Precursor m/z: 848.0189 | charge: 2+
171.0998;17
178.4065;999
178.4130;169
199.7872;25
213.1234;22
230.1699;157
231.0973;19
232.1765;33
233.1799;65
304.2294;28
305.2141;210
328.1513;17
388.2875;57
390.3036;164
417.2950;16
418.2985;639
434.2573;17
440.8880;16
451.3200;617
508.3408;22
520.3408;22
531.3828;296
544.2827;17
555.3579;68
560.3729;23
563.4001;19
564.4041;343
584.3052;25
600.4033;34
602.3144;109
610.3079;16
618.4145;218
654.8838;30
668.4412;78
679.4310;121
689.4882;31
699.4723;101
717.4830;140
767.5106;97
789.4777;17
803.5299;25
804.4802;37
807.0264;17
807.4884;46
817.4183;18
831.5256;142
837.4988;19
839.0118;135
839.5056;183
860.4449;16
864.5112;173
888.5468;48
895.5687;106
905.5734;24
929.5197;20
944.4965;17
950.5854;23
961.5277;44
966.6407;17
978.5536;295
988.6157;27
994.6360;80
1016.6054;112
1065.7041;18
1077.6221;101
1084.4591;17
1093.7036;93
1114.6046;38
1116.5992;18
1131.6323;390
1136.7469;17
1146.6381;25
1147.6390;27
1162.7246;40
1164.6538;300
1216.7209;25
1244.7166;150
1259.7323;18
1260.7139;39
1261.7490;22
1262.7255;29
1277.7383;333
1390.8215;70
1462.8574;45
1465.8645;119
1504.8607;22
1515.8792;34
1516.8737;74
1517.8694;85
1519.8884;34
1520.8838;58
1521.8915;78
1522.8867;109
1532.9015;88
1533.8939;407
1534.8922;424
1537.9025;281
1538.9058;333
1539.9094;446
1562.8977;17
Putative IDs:
1. (tmtpro)-ILSVNGQDLK(tmtpro) (prob. 99%)
Theoretical neutral mass: 1694.0224 Da | Precursor mass error: +0.5 ppm | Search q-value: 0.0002 | Source protein: Synaptojanin-2-binding protein (SYNJ2BP, P57105) | Position in protein: 65-74 | Measured neutral mass: 1694.023 Da | Order not fixed by the main ion series: none
Fragment assignments: 451.3200 [y1], 564.4041 [y2], 679.4310 [y3], 807.4884 [y4], 864.5112 [y5], 978.5536 [y6], 1077.6221 [y7], 1164.6538 [y8], 1277.7383 [y9], 418.2985 [b1], 531.3828 [b2], 618.4145 [b3], 717.4830 [b4], 831.5256 [b5], 888.5468 [b6], 1016.6054 [b7], 1131.6323 [b8], 1244.7166 [b9], 789.4777 [y4-H2O], 961.5277 [y6-NH3], 1146.6381 [y8-H2O], 1259.7323 [y9-H2O], 1260.7139 [y9-NH3], 600.4033 [b3-H2O], 699.4723 [b4-H2O], 1114.6046 [b8-NH3], 390.3036 [a1], 689.4882 [a4], 803.5299 [a5], 988.6157 [a7], 1216.7209 [a9], 839.0118 [precursor-H2O++], 839.5056 [precursor-NH3++], 305.2141 [cleaved tag], 1147.6390 [y8-H2O isotope]

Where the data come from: The sample was taken from Homo sapiens. The sample: strain: HCT116; material: cell lysate; extract: soluble fraction after 48-58 °C heat gradient; multiplexed treatments: water control, O-acetyl-ADP-ribose, ADP-ribose, nicotinamide, NAD, AMP (1 mM each). Proteins were subjected to digestion with trypsin. Instrument: Orbitrap Fusion Lumos, HCD.